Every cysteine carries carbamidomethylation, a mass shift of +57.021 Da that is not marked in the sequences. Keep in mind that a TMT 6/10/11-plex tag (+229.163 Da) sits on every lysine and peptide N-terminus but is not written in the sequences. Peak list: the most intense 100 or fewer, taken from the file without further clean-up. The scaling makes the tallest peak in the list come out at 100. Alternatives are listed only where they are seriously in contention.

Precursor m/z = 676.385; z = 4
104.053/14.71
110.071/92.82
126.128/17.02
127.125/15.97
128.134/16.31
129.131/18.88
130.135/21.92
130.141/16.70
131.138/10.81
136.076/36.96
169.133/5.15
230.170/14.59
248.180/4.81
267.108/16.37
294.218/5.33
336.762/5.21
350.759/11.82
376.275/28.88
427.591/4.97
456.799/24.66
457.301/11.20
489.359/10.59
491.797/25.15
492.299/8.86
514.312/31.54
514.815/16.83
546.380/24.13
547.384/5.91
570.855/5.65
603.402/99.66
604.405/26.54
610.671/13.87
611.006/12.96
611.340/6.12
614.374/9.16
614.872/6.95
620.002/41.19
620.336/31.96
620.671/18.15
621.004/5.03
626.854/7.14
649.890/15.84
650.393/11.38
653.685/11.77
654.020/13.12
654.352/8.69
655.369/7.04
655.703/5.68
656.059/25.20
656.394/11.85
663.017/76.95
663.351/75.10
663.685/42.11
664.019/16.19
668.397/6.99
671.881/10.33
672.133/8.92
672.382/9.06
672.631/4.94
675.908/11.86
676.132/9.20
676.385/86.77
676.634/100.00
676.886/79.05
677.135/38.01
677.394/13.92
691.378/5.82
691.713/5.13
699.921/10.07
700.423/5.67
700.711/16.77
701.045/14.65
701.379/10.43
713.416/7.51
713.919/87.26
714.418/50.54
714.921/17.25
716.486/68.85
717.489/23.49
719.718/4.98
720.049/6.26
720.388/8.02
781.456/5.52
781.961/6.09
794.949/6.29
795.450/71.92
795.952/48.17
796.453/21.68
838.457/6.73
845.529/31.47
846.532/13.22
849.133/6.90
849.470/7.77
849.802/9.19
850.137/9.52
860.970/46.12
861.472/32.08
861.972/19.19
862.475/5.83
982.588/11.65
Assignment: KLPDDLSAQYMHEIGGLK
Match confidence: high, 99%
Formula: C113[13C]12H203N26[15N]3O34S
Calculated monoisotopic mass: 2701.5082 Da
Share of listed intensity explained: 87%
Bonds covered: 16 of 17
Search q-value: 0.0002
Precursor neutral mass: 2701.511 Da
Order taken from the database: P3-D4
Interpreted peaks: 104.053 [imm. M] | 110.071 [imm. H] | 126.128 [reporter] | 127.125 [reporter] | 128.134 [reporter] | 129.131 [reporter] | 130.135 [reporter] | 130.141 [reporter] | 131.138 [reporter] | 136.076 [imm. Y] | 230.170 [intact tag] | 267.108 [int HE] | 294.218 [b1++] | 350.759 [b2++] | 376.275 [y1] | 456.799 [b4++] | 457.301 [b4++ 13C] | 489.359 [y2] | 491.797 [y7++] | 492.299 [y7++ 13C] | 514.312 [b5++] | 514.815 [b5++ 13C] | 546.380 [y3] | 547.384 [y3 13C] | 570.855 [b6++] | 603.402 [y4] | 604.405 [y4 13C] | 614.374 [b7++] | 614.872 [b7++ 13C] | 620.002 [b12+++] | 620.336 [b12+++ 13C] | 620.671 [b12+++ 13C2] | 621.004 [b12+++ 13C3] | 649.890 [b8++] | 650.393 [b8++ 13C] | 663.017 [b13+++] | 663.351 [b13+++ 13C] | 663.685 [b13+++ 13C2] | 664.019 [b13+++ 13C3] | 671.881 [p-H2O++++] | 672.133 [p-NH3++++] | 672.382 [p-NH3++++ 13C] | 672.631 [p-NH3++++ 13C2] | 676.385 [p++++] | 676.634 [p++++ 13C] | 676.886 [p++++ 13C2] | 677.135 [p++++ 13C3] | 700.711 [b14+++] | 701.045 [b14+++ 13C] | 701.379 [b14+++ 13C2] | 713.919 [b9++] | 714.418 [b9++ 13C] | 714.921 [b9++ 13C2] | 716.486 [y5] | 717.489 [y5 13C] | 795.450 [b10++] | 795.952 [b10++ 13C] | 796.453 [b10++ 13C2] | 838.457 [y13++] | 845.529 [y6] | 846.532 [y6 13C] | 860.970 [b11++] | 861.472 [b11++ 13C] | 861.972 [b11++ 13C2] | 862.475 [b11++ 13C3] | 982.588 [y7]

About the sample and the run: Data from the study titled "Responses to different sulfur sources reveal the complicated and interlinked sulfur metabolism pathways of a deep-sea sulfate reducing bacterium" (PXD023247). The sample was sourced from Oceanidesulfovibrio marinus. Sample details: run type: fraction series; strain: CS1; material: cells. The proteins were cleaved with trypsin. Recorded with HCD fragmentation (instrument: Q Exactive Plus).